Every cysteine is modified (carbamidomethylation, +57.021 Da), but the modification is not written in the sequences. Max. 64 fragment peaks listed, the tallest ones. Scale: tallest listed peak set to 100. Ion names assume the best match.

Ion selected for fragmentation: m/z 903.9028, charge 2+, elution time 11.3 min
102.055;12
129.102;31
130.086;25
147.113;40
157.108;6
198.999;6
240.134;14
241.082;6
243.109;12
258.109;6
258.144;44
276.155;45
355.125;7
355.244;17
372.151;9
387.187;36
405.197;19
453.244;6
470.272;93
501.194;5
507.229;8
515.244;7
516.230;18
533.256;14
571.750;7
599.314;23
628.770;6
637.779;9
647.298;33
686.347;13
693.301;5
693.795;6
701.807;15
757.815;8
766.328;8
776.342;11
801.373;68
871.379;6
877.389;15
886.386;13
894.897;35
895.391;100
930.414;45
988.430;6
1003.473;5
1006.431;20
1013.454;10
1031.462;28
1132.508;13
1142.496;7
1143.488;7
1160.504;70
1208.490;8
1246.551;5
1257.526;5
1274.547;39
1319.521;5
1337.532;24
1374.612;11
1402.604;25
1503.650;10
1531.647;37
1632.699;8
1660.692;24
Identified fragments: 147.113 y1 +K; 276.155 y2 +E; 405.197 y3 +E; 533.256 y4 +Q; 647.298 y5 +N; 776.342 y6 +E; 877.389 y7 +T; 1006.431 y8 +E; 1208.490 y10 +SD; 1337.532 y11 +E; 355.244 b3 +RVV; 470.272 b4 +D; 599.314 b5 +E; 686.347 b6 +S; 801.373 b7 +D; 930.414 b8 +E; 1031.462 b9 +T; 516.230 b9++; 1160.504 b10 +E; 1274.547 b11 +N; 637.779 b11++; 1402.604 b12 +Q; 701.807 b12++; 1531.647 b13 +E; 766.328 b13++; 1660.692 b14 +E; 129.102 y1-H2O; 130.086 y1-NH3; 258.144 y2-H2O; 387.187 y3-H2O; 515.244 y4-H2O; 1319.521 y11-H2O; 1632.699 y14-H2O; 453.244 b4-NH3; 1013.454 b9-H2O; 507.229 b9-H2O++; 1142.496 b10-H2O; 1143.488 b10-NH3; 571.750 b10-H2O++; 1257.526 b11-NH3; 628.770 b11-H2O++; 757.815 b13-NH3++; 1003.473 a9; 1132.508 a10; 1246.551 a11; 1374.612 a12; 1503.650 a13; 894.897 precursor-H2O++; 895.391 precursor-NH3++; 243.109 NQ internal; 258.109 QE internal; 372.151 ENQ internal; 501.194 ENQE internal; 102.055 immonium E
Match: RVVDESDETENQEEK
Certainty: near certain, 99%
Close rivals: n/a
Modified residues: none | Chemical formula: C71H115N21O34 | Calculated monoisotopic mass: 1805.7915 Da | Residues whose order the peaks leave open: R1-V3

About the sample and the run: The sample was taken from Homo sapiens. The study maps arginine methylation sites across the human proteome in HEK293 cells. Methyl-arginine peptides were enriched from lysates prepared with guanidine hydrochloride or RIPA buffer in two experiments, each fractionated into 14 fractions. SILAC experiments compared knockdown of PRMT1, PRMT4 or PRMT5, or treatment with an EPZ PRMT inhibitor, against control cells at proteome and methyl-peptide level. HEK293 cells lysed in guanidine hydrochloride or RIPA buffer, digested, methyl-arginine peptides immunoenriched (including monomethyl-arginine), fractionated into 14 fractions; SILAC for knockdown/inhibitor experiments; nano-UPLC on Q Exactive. The sample: strain: HEK293; material: cells; extract: total proteome; method: SILAC labelling; fraction: 04. Enzymatic digestion was performed using trypsin. Fragmentation = HCD.